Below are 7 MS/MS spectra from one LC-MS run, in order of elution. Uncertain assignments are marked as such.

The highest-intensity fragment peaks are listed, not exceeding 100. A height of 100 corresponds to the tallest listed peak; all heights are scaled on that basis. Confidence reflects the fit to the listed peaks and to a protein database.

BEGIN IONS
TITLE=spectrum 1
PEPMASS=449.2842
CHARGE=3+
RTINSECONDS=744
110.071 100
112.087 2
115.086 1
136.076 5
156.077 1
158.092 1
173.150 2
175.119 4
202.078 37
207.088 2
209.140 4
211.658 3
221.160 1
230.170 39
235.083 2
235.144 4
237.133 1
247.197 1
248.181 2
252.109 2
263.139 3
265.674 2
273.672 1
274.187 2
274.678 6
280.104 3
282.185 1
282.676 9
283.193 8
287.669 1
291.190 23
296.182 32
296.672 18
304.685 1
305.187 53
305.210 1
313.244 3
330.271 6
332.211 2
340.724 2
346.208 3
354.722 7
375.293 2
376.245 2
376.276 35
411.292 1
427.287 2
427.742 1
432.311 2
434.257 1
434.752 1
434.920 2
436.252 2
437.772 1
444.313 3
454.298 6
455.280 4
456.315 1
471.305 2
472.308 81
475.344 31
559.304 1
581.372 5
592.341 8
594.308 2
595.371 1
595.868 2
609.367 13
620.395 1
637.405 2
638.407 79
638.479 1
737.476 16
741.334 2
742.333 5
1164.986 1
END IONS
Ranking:
#1 K[TMT6plex]NHVYVK[TMT6plex] | 0.50
#2 [TMT6plex]-KNHVYVK[TMT6plex] | 0.30
Too few site-determining ions to place the modification firmly.
Annotated peaks, taking the likeliest candidate:
| m/z | ion |
|---|---|
| 110.071 | imm H |
| 136.076 | imm Y |
| 209.140 | int HV-CO |
| 230.170 | cleaved tag |
| 235.144 | int VY-CO |
| 237.133 | int HV |
| 252.109 | int NH |
| 263.139 | int VY |
| 296.182 | b3-H2O^2 |
| 296.672 | b3-NH3^2 |
| 305.187 | b3^2 |
| 330.271 | a1 |
| 346.208 | b4-NH3^2 |
| 354.722 | b4^2 |
| 376.276 | y1 |
| 427.742 | b5-NH3^2 |
| 436.252 | b5^2 |
| 437.772 | y5^2 |
| 444.313 | a2 |
| 454.298 | b2-H2O |
| 455.280 | b2-NH3 |
| 472.308 | b2 |
| 475.344 | y2 |
| 581.372 | a3 |
| 592.341 | b3-NH3 |
| 609.367 | b3 |
| 620.395 | y3-H2O |
| 638.407 | y3 |
| 737.476 | y4 |

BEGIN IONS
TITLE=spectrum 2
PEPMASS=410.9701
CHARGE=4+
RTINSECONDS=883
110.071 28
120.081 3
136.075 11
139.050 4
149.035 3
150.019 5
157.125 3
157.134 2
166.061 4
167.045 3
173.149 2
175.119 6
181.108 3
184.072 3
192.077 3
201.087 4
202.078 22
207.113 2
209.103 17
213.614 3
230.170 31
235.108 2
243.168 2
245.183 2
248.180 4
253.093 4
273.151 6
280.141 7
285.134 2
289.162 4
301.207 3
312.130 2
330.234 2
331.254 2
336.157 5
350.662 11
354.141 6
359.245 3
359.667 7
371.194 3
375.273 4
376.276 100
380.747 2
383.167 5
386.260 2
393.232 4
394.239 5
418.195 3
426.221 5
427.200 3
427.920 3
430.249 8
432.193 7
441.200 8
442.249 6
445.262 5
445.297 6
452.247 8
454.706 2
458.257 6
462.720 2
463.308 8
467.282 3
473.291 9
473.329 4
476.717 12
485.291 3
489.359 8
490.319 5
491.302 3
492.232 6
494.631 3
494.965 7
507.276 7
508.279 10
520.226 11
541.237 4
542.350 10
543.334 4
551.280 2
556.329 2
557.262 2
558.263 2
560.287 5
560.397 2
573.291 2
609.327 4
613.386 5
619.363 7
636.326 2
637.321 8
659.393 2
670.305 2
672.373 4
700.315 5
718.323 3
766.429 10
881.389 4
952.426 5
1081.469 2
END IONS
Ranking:
#1 SSHAHPTYAEAIK[TMT6plex] | 0.99
Modifications: a TMT 6/10/11-plex tag on K13
Elemental formula: C70[13C]4H114N19[15N]O22
Bond coverage: 9 of 12
Stretches of unproven order: S1-H3, P6-T7
Annotated peaks:
| m/z | ion |
|---|---|
| 110.071 | imm H |
| 136.075 | imm Y |
| 230.170 | cleaved tag |
| 245.183 | y2^2 |
| 312.130 | b3 |
| 336.157 | int TYA |
| 350.662 | b7-H2O^2 |
| 359.245 | y1-NH3 |
| 359.667 | b7^2 |
| 376.276 | y1 |
| 383.167 | b4 |
| 432.193 | b8-H2O^2 |
| 441.200 | b8^2 |
| 476.717 | b9^2 |
| 489.359 | y2 |
| 492.232 | a5 |
| 520.226 | b5 |
| 541.237 | b10^2 |
| 560.397 | y3 |
| 700.315 | b7-H2O |
| 718.323 | b7 |
| 881.389 | b8 |
| 952.426 | b9 |
| 1081.469 | b10 |

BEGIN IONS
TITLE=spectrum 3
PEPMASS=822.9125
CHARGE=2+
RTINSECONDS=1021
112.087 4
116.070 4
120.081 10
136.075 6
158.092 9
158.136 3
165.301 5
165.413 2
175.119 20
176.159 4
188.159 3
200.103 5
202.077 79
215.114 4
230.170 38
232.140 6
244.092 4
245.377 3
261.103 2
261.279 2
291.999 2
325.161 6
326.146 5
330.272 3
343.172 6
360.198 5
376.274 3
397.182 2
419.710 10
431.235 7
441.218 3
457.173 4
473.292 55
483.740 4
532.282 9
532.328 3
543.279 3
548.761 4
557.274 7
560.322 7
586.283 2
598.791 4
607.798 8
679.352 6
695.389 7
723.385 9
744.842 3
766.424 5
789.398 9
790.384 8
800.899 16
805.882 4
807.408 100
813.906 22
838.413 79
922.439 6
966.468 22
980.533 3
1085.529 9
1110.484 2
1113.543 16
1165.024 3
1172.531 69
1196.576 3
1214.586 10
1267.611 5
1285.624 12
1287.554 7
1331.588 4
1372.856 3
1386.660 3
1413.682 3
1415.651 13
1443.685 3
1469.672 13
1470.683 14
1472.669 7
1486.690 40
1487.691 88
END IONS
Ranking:
#1 K[TMT6plex]DSYDQFTAQGR | 0.70
#2 [TMT6plex]-KDSYDQFTAQGR | 0.25
Too few site-determining ions to place the modification firmly.
Annotated peaks, taking the likeliest candidate:
| m/z | ion |
|---|---|
| 112.087 | imm R-NH3 |
| 120.081 | imm F |
| 136.075 | imm Y |
| 158.092 | y1-NH3 |
| 175.119 | y1 |
| 200.103 | int AQ |
| 215.114 | y2-NH3 |
| 230.170 | cleaved tag |
| 232.140 | y2 |
| 244.092 | int DQ |
| 330.272 | a1 |
| 343.172 | y3-NH3 |
| 360.198 | y3 |
| 431.235 | y4 |
| 473.292 | b2 |
| 483.740 | b6^2 |
| 532.282 | y5 |
| 532.328 | a3 |
| 548.761 | b7-NH3^2 |
| 557.274 | b7^2 |
| 560.322 | b3 |
| 598.791 | b8-H2O^2 |
| 607.798 | b8^2 |
| 679.352 | y6 |
| 695.389 | a4 |
| 723.385 | b4 |
| 789.398 | y7-H2O |
| 790.384 | y7-NH3 |
| 807.408 | y7 |
| 813.906 | parent-H2O^2 |
| 838.413 | b5 |
| 922.439 | y8 |
| 966.468 | b6 |
| 1113.543 | b7 |
| 1172.531 | y10 |
| 1196.576 | b8-H2O |
| 1214.586 | b8 |
| 1267.611 | b9-H2O |
| 1285.624 | b9 |
| 1287.554 | y11 |
| 1413.682 | b10 |

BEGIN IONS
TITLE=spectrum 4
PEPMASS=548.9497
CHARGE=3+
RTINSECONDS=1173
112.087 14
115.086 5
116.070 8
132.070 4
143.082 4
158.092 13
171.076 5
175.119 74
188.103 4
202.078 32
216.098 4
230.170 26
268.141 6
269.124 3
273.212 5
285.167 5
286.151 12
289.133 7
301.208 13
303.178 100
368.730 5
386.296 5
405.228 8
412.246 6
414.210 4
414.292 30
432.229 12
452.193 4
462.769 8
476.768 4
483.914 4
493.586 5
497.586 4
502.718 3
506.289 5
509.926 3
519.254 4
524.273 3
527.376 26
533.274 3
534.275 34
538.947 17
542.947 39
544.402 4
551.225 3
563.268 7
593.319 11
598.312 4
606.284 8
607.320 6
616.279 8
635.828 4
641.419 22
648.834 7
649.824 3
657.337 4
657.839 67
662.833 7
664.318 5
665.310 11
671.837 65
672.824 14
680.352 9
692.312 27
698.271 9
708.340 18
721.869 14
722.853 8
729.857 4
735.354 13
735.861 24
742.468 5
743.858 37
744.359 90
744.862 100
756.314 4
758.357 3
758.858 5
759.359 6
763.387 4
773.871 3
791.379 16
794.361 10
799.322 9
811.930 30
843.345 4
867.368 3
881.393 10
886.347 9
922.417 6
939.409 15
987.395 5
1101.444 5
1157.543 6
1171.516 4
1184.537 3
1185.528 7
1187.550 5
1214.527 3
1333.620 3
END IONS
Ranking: none found

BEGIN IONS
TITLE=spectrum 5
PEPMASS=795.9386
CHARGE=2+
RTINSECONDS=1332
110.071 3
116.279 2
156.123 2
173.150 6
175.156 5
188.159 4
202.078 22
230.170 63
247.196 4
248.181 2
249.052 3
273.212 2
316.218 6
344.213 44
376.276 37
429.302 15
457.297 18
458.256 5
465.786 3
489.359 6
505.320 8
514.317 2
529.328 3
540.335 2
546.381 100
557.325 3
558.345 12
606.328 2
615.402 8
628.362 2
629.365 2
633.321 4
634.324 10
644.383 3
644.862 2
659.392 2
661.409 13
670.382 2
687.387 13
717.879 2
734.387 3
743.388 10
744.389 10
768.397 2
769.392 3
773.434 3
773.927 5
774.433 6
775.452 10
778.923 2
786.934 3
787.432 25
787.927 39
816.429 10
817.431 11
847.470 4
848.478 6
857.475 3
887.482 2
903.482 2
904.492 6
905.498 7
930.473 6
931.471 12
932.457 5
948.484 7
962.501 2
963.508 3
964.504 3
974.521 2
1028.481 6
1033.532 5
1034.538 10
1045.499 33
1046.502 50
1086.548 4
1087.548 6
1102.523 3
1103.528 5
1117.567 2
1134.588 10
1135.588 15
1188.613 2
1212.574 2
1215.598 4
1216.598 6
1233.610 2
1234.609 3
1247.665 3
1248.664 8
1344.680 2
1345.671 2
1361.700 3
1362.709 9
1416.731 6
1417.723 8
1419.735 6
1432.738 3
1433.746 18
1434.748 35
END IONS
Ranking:
#1 [TMT6plex]-NITEENN[Deamidated]GIK[TMT6plex] | 0.99
Modifications: a TMT 6/10/11-plex tag on the N-terminus, deamidation on N7 and a TMT 6/10/11-plex tag on K10
Elemental formula: C62[13C]8H117N15[15N]2O24
Bond coverage: 9 of 9
Stretches of unproven order: none
Annotated peaks:
| m/z | ion |
|---|---|
| 230.170 | cleaved tag |
| 316.218 | a1 |
| 344.213 | b1 |
| 376.276 | y1 |
| 429.302 | a2 |
| 457.297 | b2 |
| 489.359 | y2 |
| 540.335 | b3-H2O |
| 546.381 | y3 |
| 558.345 | b3 |
| 644.383 | y4-NH3 |
| 659.392 | a4 |
| 661.409 | y4 |
| 687.387 | b4 |
| 775.452 | y5 |
| 786.934 | parent-H2O^2 |
| 787.432 | parent-NH3^2 |
| 787.927 | parent-NH3^2+i |
| 816.429 | b5 |
| 904.492 | y6 |
| 930.473 | b6 |
| 1028.481 | b7-NH3 |
| 1033.532 | y7 |
| 1045.499 | b7 |
| 1102.523 | b8 |
| 1117.567 | y8-NH3 |
| 1134.588 | y8 |
| 1215.598 | b9 |
| 1216.598 | b9+i |
| 1247.665 | y9 |

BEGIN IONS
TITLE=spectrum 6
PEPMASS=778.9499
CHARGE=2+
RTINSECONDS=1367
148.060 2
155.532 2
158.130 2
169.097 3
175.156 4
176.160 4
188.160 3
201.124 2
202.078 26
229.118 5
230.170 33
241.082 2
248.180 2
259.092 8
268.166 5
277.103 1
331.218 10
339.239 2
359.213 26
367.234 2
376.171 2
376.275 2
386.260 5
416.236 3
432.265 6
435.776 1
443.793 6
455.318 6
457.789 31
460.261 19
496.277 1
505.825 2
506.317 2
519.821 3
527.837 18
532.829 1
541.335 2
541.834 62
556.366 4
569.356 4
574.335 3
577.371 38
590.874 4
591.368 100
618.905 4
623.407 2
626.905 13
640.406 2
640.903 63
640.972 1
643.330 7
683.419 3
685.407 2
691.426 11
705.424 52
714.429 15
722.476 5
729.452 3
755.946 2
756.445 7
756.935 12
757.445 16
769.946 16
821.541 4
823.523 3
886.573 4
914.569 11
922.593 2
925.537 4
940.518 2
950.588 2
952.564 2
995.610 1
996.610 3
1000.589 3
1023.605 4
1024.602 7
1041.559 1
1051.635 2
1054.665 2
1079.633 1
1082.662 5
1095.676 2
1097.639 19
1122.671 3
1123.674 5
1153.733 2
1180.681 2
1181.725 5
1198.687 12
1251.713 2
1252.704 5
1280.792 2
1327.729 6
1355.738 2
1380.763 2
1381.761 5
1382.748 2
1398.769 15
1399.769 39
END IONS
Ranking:
#1 [TMT6plex]-ETPK[TMT6plex]PVAVEE | 0.60
#2 [TMT6plex]-ETPK[TMT6plex]PVVAEE | 0.15
These differ by one swap of neighbours.
Annotated peaks, taking the likeliest candidate:
| m/z | ion |
|---|---|
| 148.060 | y1 |
| 201.124 | int VE-CO |
| 229.118 | int VE |
| 230.170 | cleaved tag |
| 259.092 | y2-H2O |
| 268.166 | int PVA |
| 277.103 | y2 |
| 331.218 | a1 |
| 359.213 | b1 |
| 367.234 | int PVAV |
| 376.171 | y3 |
| 432.265 | a2 |
| 455.318 | int PK[TMT6plex] |
| 460.261 | b2 |
| 496.277 | int PVAVE |
| 506.317 | b5^2 |
| 556.366 | int TPK[TMT6plex] |
| 591.368 | b7^2 |
| 640.903 | b8^2 |
| 643.330 | y6 |
| 705.424 | b9^2 |
| 722.476 | int PK[TMT6plex]PVA |
| 769.946 | parent-H2O^2 |
| 821.541 | int PK[TMT6plex]PVAV |
| 886.573 | a4 |
| 914.569 | b4 |
| 1000.589 | y7 |
| 1079.633 | y8-H2O |
| 1097.639 | y8 |
| 1153.733 | a7 |
| 1180.681 | y9-H2O |
| 1181.725 | b7 |
| 1198.687 | y9 |
| 1280.792 | b8 |

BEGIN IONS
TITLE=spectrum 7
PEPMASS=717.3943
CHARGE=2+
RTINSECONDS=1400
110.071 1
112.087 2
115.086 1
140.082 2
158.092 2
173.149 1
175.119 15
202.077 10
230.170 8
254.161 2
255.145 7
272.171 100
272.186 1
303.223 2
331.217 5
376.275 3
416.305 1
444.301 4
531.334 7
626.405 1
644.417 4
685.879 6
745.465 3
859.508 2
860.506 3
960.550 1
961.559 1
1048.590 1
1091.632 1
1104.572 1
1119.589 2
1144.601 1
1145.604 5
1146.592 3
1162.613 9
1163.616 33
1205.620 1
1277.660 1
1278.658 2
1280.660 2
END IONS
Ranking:
#1 [TMT6plex]-TLSLTNTSDPR | 0.99
Modifications: a TMT 6/10/11-plex tag on the N-terminus
Elemental formula: C57[13C]4H105N16[15N]O22
Bond coverage: 9 of 10
Termini: one end was not made by the enzyme
Stretches of unproven order: S8-D9
Annotated peaks:
| m/z | ion |
|---|---|
| 112.087 | imm R-NH3 |
| 158.092 | y1-NH3 |
| 175.119 | y1 |
| 230.170 | cleaved tag |
| 254.161 | y2-H2O |
| 255.145 | y2-NH3 |
| 272.171 | y2 |
| 303.223 | a1 |
| 331.217 | b1 |
| 416.305 | a2 |
| 444.301 | b2 |
| 531.334 | b3 |
| 626.405 | b4-H2O |
| 644.417 | b4 |
| 745.465 | b5 |
| 859.508 | b6 |
| 960.550 | b7 |
| 961.559 | b7+i |
| 1144.601 | b9-H2O |
| 1162.613 | b9 |

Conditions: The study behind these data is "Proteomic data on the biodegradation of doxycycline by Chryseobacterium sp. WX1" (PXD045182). The sample analysed here came from Chryseobacterium sp. P567. Sample conditions: strain: WX1; material: cells; time: 24 h; medium: doxycycline degradation medium. Cleaved with trypsin. Precursors were fragmented using HCD; instrument: Orbitrap Exploris 480.